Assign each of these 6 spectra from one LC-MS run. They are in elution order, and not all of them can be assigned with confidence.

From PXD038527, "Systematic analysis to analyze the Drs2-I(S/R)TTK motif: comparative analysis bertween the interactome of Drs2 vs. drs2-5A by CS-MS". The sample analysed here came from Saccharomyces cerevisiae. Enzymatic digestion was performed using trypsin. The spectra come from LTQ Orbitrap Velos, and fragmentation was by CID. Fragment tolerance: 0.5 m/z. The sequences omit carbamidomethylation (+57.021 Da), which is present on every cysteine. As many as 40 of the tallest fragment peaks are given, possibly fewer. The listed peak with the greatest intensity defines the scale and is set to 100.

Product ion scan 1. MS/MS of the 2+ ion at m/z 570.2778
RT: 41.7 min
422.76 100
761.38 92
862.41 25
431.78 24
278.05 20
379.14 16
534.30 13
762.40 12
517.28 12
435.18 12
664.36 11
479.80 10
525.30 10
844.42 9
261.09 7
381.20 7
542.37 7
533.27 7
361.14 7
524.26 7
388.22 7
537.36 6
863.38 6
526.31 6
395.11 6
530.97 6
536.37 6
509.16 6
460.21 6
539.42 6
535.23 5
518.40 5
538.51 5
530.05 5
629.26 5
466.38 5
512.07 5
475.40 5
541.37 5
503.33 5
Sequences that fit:
#1 YNTPFENVR (confidence 99%)
Calculated monoisotopic mass: 1138.5407 Da | Precursor mass error: +0.3 ppm | Matched intensity: 71% | Residues the ladder does not order: Y1-N2, N7-R9
Peak labels:
y3: 388.22
y4: 517.28
y5: 664.36
y6: 761.38
y6++: 381.20
y7: 862.41
y7++: 431.78
b2: 278.05
b3: 379.14
y7-H2O: 844.42
y7-H2O++: 422.76
y8-H2O++: 479.80
b2-NH3: 261.09
b3-H2O: 361.14
y4 isotope: 518.40
y6 isotope: 762.40
y7 isotope: 863.38

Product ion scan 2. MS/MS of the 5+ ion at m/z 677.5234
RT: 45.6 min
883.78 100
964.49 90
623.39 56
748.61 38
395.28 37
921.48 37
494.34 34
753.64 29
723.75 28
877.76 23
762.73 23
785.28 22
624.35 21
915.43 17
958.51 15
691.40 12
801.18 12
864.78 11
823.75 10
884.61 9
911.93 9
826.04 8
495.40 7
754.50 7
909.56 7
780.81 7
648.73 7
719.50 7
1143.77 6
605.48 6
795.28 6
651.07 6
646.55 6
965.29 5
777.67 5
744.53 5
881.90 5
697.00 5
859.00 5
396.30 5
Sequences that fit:
#1 SCSIAGHCYIDKIPEDKTATVEDGIEVGYR (confidence 90%)
Calculated monoisotopic mass: 3382.5810 Da | Precursor mass error: -0.1 ppm | Matched intensity: 60% | Residues the ladder does not order: S1-K12, P14-D23, G28-R30
Peak labels:
y3: 395.28
y4: 494.34
y5: 623.39
b12++: 697.00
b13++: 753.64
b23+++: 864.78
b24+++: 883.78
b25+++: 921.48
b26+++: 964.49
y5-H2O: 605.48
y6-NH3: 719.50
y3 isotope: 396.30
y4 isotope: 495.40
y5 isotope: 624.35

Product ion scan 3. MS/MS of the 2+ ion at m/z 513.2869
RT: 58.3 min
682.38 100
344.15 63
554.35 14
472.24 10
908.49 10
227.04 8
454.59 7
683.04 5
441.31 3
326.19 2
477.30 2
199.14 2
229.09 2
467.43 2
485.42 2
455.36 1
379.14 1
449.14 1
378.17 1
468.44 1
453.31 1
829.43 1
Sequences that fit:
#1 LETYFPKK (confidence 30%)
Peak labels:
y5: 682.38
b3: 344.15
b3-H2O: 326.19

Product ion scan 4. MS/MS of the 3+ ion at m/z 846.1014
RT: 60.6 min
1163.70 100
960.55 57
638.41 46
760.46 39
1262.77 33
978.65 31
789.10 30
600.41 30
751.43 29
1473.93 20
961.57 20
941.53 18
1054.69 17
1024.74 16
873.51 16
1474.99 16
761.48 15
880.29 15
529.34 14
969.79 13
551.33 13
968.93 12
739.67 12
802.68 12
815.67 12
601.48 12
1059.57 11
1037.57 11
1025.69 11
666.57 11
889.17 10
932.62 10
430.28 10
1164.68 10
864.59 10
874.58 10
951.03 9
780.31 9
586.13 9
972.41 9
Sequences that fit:
#1 VLDKTFDLCSLGQVSLCPLSAGR (confidence 90%)
Calculated monoisotopic mass: 2535.2825 Da | Precursor mass error: -0.1 ppm | Matched intensity: 41% | Residues the ladder does not order: V1-L8, C9-Q13, P18-R23
Peak labels:
y6: 600.41
y7: 760.46
y8: 873.51
y9: 960.55
y10: 1059.57
b8: 932.62
b13++: 739.67
b14++: 789.10
b16++: 889.17
b17++: 968.93
b12-H2O++: 666.57
b16-H2O++: 880.29
a5: 529.34
y6 isotope: 601.48
y7 isotope: 761.48
y8 isotope: 874.58
y9 isotope: 961.57

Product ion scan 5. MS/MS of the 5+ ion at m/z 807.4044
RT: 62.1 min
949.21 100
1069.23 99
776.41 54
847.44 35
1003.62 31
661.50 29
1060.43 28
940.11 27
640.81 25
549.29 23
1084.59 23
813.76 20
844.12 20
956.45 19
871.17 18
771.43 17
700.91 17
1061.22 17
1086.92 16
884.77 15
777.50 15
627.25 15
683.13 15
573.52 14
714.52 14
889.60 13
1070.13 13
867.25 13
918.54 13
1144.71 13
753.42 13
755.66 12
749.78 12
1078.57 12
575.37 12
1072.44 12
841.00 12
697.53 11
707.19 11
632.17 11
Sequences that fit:
#1 VKSEEPIPADTIILSSSEPEGLCYIETANLDGETNLK (confidence 90%)
Calculated monoisotopic mass: 4031.9773 Da | Precursor mass error: +2.1 ppm | Matched intensity: 45% | Residues the ladder does not order: V1-E5, P6-I13, L14-S17, P19-L22, C23-A28, G32-K37
Peak labels:
y6: 661.50
y7: 776.41
y8: 889.60
y9: 1003.62
y15++: 871.17
y19++: 1069.23
b5: 573.52
b13++: 697.53
b17++: 884.77
b18++: 949.21
y7 isotope: 777.50

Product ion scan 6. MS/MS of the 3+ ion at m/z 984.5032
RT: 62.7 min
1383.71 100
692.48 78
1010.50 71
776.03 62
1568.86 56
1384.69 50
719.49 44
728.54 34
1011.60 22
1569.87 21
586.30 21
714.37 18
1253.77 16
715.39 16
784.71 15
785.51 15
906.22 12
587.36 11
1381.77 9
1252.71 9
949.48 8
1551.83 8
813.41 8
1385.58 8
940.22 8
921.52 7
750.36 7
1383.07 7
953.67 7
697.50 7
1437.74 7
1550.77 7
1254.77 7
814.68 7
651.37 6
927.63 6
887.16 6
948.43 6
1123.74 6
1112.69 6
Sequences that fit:
#1 ALQLTQQTNIENTIPYIPYVGMSSNR (confidence 60%)
Peak labels:
y6: 651.37
y7: 750.36
y9: 1010.50
y10: 1123.74
y12: 1383.71
y12++: 692.48
b13++: 728.54
b14: 1568.86
b14++: 784.71
b13-H2O: 1437.74
b13-H2O++: 719.49
b14-H2O: 1550.77
b14-NH3: 1551.83
b14-H2O++: 776.03
b16-H2O++: 906.22
y9 isotope: 1011.60
y12 isotope: 1384.69
b14 isotope: 1569.87